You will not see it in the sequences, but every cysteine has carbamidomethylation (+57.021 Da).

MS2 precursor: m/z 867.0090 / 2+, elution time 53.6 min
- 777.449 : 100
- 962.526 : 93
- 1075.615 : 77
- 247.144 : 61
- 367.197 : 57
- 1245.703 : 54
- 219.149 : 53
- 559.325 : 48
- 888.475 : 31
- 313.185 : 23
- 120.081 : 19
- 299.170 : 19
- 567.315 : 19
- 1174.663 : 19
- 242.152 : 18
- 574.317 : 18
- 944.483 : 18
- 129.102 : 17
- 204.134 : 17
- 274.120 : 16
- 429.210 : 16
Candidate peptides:
1. FVIQAVLGQPLTVYGK (probable)
Theoretical neutral mass: 1731.9923 Da | Protein match: UDP-sulfoquinovose synthase (RAM_25350, A0A9R0NZK8) | Position in protein: 242-257 | Precursor neutral mass: 1732.003 Da | Residues the ladder does not order: F1-V2, I3-Q4, G8-Q9, P10-L11, T12-V13, G15-K16
Annotated peaks: 120.081 -> imm. F; 129.102 -> y1-H2O; 204.134 -> y2; 219.149 -> a2; 242.152 -> int(IQ); 247.144 -> b2; 299.170 -> int(QAV); 313.185 -> int(IQA); 367.197 -> y3; 559.325 -> b5; 567.315 -> y5; 777.449 -> y7; 888.475 -> y8-NH3; 962.526 -> y9; 1075.615 -> y10; 1174.663 -> y11; 1245.703 -> y12

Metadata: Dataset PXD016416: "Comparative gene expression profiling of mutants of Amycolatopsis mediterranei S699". This sample is of Amycolatopsis mediterranei S699 origin. Sample conditions: material: cells. Proteolysis: trypsin. MS/MS acquired on Q Exactive.